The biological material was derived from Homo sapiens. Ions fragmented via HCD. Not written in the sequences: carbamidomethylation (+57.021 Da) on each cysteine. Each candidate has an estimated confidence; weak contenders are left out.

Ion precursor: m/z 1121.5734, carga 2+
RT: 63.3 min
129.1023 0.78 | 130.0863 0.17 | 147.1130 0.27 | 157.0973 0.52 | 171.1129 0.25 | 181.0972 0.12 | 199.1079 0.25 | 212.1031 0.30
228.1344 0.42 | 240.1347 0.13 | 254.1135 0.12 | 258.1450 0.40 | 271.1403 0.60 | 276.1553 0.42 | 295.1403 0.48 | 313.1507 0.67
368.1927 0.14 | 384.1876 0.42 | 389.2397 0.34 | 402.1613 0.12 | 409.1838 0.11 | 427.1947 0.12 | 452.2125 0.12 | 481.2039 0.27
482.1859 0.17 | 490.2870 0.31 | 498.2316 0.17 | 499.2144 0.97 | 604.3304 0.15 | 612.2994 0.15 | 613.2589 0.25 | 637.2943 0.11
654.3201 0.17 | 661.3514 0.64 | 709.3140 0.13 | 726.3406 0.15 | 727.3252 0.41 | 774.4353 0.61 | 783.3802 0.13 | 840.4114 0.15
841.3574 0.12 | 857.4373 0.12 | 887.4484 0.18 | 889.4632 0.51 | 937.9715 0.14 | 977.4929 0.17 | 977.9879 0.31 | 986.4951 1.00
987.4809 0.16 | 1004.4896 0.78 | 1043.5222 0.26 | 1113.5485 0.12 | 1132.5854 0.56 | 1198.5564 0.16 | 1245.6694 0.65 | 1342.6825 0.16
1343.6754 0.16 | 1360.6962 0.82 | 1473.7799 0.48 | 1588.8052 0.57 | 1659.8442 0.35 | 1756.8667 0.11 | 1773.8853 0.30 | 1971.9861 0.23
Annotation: [(129.1023, "a1"), (130.0863, "y1-NH3"), (147.1130, "y1"), (157.0973, "b1"), (171.1129, "internal-LG"), (181.0972, "internal-PT-H2O"), (199.1079, "internal-PT"), (212.1031, "internal-NP"), (254.1135, "b2-NH3"), (258.1450, "y2-H2O"), (271.1403, "b2"), (276.1553, "y2"), (295.1403, "internal-NPT-H2O"), (313.1507, "internal-NPT"), (368.1927, "b3"), (384.1876, "internal-PTNA"), (389.2397, "y3"), (402.1613, "internal-TNAD"), (427.1947, "internal-NPTN"), (452.2125, "b4-NH3"), (490.2870, "y4"), (499.2144, "internal-PTNAD"), (604.3304, "y5"), (612.2994, "internal-PTNADI"), (637.2943, "b6-NH3"), (654.3201, "b6"), (661.3514, "y6"), (726.3406, "b13-NH3²⁺"), (774.4353, "y7"), (887.4484, "y16²⁺"), (889.4632, "y8"), (937.9715, "y17²⁺"), (977.4929, "y18-H2O²⁺"), (977.9879, "y18-NH3²⁺"), (986.4951, "y18²⁺"), (1004.4896, "y9"), (1043.5222, "y19²⁺"), (1132.5854, "y10"), (1245.6694, "y11"), (1342.6825, "y12-H2O"), (1343.6754, "y12-NH3"), (1360.6962, "y12"), (1473.7799, "y13"), (1588.8052, "y14"), (1659.8442, "y15"), (1756.8667, "y16-NH3"), (1773.8853, "y16"), (1971.9861, "y18")]
Candidate sequences:
* [+43.0058]-INPTNADIDLKDDLGNTLEK (prob. 0.99)
Modified residues: carbamylation on the N-terminus | Monoisotopic mass: 2241.1125 Da | Matched intensity: 85% | Backbone bonds with an ion: 19 of 19 | Observed mass: 2241.132 Da | Residues the ladder does not order: none